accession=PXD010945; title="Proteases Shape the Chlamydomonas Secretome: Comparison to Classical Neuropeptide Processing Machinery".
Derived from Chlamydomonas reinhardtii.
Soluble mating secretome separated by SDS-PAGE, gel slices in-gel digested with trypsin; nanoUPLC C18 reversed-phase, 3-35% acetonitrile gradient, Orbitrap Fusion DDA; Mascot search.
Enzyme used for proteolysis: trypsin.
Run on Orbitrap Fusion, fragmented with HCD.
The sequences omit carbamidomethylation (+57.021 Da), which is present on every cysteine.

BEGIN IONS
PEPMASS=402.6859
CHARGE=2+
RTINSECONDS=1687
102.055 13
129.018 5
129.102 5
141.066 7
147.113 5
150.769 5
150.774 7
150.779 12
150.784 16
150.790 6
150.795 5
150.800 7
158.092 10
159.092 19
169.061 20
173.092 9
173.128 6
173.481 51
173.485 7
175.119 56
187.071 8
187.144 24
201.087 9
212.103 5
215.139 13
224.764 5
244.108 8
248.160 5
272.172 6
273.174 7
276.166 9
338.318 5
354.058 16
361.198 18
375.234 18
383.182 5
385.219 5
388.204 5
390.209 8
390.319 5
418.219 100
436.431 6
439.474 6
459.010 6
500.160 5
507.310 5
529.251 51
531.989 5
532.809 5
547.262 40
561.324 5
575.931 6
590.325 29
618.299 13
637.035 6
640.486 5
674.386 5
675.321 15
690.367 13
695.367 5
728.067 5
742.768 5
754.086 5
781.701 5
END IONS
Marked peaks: 175.12 is y1+; 361.20 is y2+; 418.22 is y3+; 547.26 is y4+; 618.30 is y5+; 675.32 is y6+; 187.07 is b2+; 158.09 is y1-NH3+; 529.25 is y4-H2O+; 169.06 is b2-H2O+; 102.06 is a1+; 173.09 is int(AE-CO); 201.09 is int(AE); 244.11 is int(GW); 159.09 is imm(W)
Candidate sequences: {"EGAEGWR": 0.99}
Modifications: none; Error: +1.3 ppm; Intensity explained: 48%; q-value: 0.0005; Protein match: Uncharacterized protein (CHLRE_16g680700v5, A8J3W1); Taxon: Chlamydomonas reinhardtii; Residues the ladder does not order: none